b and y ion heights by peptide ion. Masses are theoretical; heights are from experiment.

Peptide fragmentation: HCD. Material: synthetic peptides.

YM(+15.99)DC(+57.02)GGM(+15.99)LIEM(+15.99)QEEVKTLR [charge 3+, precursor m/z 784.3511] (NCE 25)
175.12 [207] = y1+
288.20 [103] = y2+
311.11 [999] = b2+
389.25 [241] = y3+
426.13 [448] = b3+
517.35 [172] = y4+
575.30 [207] = y9++
586.16 [138] = b4+
616.41 [172] = y5+
639.82 [413] = y10++
696.36 [241] = y11++
745.46 [207] = y6+
752.91 [207] = y12++
847.24 [172] = b7+
854.93 [172] = y14++
874.50 [241] = y7+
883.44 [310] = y15++
960.33 [103] = b8+
963.46 [344] = y16++
1002.56 [172] = y8+
1020.97 [827] = y17++
1073.41 [138] = b9+
1149.59 [69] = y9+
1278.64 [207] = y10+

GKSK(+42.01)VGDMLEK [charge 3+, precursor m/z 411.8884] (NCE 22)
147.11 [110] = y1+
186.12 [80] = b2+
222.13 [160] = b4++
260.64 [40] = y4++
271.67 [90] = b5++
276.16 [80] = y2+
300.18 [50] = b6++
318.16 [40] = y5++
346.67 [50] = y6++
357.69 [40] = b7++
389.24 [220] = y3+
396.20 [50] = y7++
443.26 [819] = b4+
520.28 [250] = y4+
524.77 [10] = y9++
542.33 [130] = b5+
588.82 [30] = y10++
599.35 [40] = b6+
635.31 [210] = y5+
692.33 [999] = y6+
714.38 [110] = b7+
791.40 [140] = y7+
845.42 [30] = b8+

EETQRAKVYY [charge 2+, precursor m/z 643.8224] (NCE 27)
182.08 [90] = y1+
259.09 [100] = b2+
345.14 [909] = y2+
422.22 [90] = b7++
444.21 [80] = y3+
464.26 [20] = y7++
471.75 [609] = b8++
514.78 [190] = y8++
553.29 [729] = b9++
572.31 [40] = y4+
579.30 [100] = y9++
715.34 [100] = b6+
799.45 [60] = y6+
843.43 [569] = b7+
942.50 [999] = b8+
1028.55 [180] = y8+
1105.56 [70] = b9+

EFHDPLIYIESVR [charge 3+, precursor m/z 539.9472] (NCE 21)
175.12 [50] = y1+
274.19 [30] = y2+
302.18 [210] = y5++
361.22 [240] = y3+
370.17 [80] = b6++
383.71 [549] = y6++
414.18 [10] = b3+
426.72 [140] = b7++
440.25 [90] = y7++
490.26 [999] = y4+
508.25 [310] = b8++
529.20 [70] = b4+
564.79 [90] = b9++
603.35 [719] = y5+
626.26 [30] = b5+
629.31 [30] = b10++
739.34 [619] = b6+
766.41 [799] = y6+
852.43 [599] = b7+
879.49 [90] = y7+
1015.49 [330] = b8+
1128.57 [20] = b9+

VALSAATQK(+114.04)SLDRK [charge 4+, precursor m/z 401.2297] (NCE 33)
147.11 [220] = y1+
152.11 [90] = y2++
171.11 [470] = b2+
284.20 [70] = b3+
303.21 [699] = y2+
371.23 [100] = b4+
418.24 [290] = y3+
430.75 [310] = y6++
494.78 [180] = y7++
531.32 [230] = y4+
536.29 [230] = b10++
545.30 [569] = y8++
580.82 [310] = y9++
616.34 [130] = y10++
618.36 [999] = y5+
659.86 [529] = y11++
860.49 [719] = y6+
988.55 [200] = y7+
1089.60 [130] = y8+
1160.64 [80] = y9+

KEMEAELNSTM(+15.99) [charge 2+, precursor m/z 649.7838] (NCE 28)
166.05 [999] = y1+
258.14 [30] = b2+
267.10 [420] = y2+
354.13 [180] = y3+
389.19 [70] = b3+
468.18 [110] = y4+
473.22 [20] = b8++
516.74 [50] = b9++
518.23 [80] = b4+
581.26 [100] = y5+
589.27 [130] = b5+
710.30 [30] = y6+
718.31 [250] = b6+
781.34 [30] = y7+
831.39 [280] = b7+
910.38 [20] = y8+
945.43 [260] = b8+
1032.47 [130] = b9+
1133.51 [190] = b10+

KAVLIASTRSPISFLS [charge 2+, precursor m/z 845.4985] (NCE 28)
200.14 [80] = b2+
219.13 [140] = y2+
299.21 [230] = b3+
366.20 [20] = y3+
412.29 [360] = b4+
453.23 [20] = y4+
514.32 [30] = b10++
525.38 [380] = b5+
562.84 [50] = b11++
596.41 [170] = b6+
619.39 [240] = b12++
662.90 [370] = b13++
683.45 [60] = b7+
736.44 [699] = b14++
750.40 [60] = y7+
784.49 [70] = b8+
792.98 [999] = b15++
906.50 [50] = y8+
940.59 [90] = b9+
1007.55 [90] = y9+
1027.63 [90] = b10+
1094.58 [300] = y10+
1165.62 [609] = y11+
1237.76 [90] = b12+
1278.71 [310] = y12+
1324.79 [70] = b13+
1391.79 [140] = y13+
1471.86 [30] = b14+
1490.86 [40] = y14+
1561.89 [30] = y15+

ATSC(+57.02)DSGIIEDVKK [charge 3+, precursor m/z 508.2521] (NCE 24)
147.11 [20] = y1+
173.09 [150] = b2+
275.21 [20] = y2+
366.22 [70] = y6++
374.28 [10] = y3+
489.30 [40] = y4+
494.79 [20] = y9++
552.30 [60] = y10++
618.35 [100] = y5+
632.32 [160] = y11++
675.83 [999] = y12++
679.24 [20] = b7+
726.36 [130] = y13++
731.43 [110] = y6+
792.32 [20] = b8+
901.54 [20] = y8+
988.57 [30] = y9+
1103.59 [40] = y10+

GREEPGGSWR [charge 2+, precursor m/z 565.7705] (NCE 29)
175.12 [285] = y1+
214.13 [143] = b2+
472.22 [571] = b4+
659.33 [999] = y6+
770.34 [285] = b8+
788.37 [143] = y7+
917.41 [285] = y8+
956.42 [143] = b9+

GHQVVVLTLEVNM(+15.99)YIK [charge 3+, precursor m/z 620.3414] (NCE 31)
147.11 [270] = y1+
195.09 [160] = b2+
260.20 [120] = y2+
310.68 [30] = b6++
323.15 [200] = b3+
367.22 [60] = b7++
392.21 [20] = y6++
417.75 [150] = b8++
422.21 [320] = b4+
423.26 [100] = y3+
513.27 [70] = y8++
521.28 [679] = b5+
570.30 [80] = y4+
620.35 [999] = b6+
684.34 [430] = y5+
718.88 [30] = b13++
719.40 [220] = y12++
733.44 [380] = b7+
783.41 [609] = y6+
834.48 [300] = b8+
912.45 [829] = y7+
1025.53 [260] = y8+
1076.61 [70] = b10+
1126.58 [230] = y9+
1239.67 [20] = y10+

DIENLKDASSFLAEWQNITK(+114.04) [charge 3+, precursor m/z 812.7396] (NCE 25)
229.12 [60] = b2+
261.16 [599] = y1+
358.16 [30] = b3+
362.20 [999] = y2+
452.24 [30] = y6++
472.20 [40] = b4+
475.29 [100] = y3+
516.76 [30] = y7++
537.26 [20] = b10++
552.28 [40] = y8++
585.29 [110] = b5+
589.33 [250] = y4+
608.82 [40] = y9++
610.79 [100] = b11++
667.34 [190] = b12++
682.35 [20] = y10++
702.85 [160] = b13++
713.38 [20] = b6+
717.39 [130] = y5+
767.38 [90] = b14++
769.39 [10] = y12++
828.41 [30] = b7+
860.41 [50] = b15++
899.45 [80] = b8+
903.47 [340] = y6+
924.44 [50] = b16++
926.47 [10] = y15++
981.47 [130] = b17++
986.48 [60] = b9+
1032.51 [260] = y7+
1038.01 [360] = b18++
1073.51 [150] = b10+
1088.53 [70] = b19++
1103.55 [340] = y8+
1104.55 [180] = y18++
1216.63 [60] = y9+
1220.58 [280] = b11+
1333.66 [100] = b12+
1363.70 [10] = y10+
1404.70 [70] = b13+
1533.74 [140] = b14+
1719.82 [20] = b15+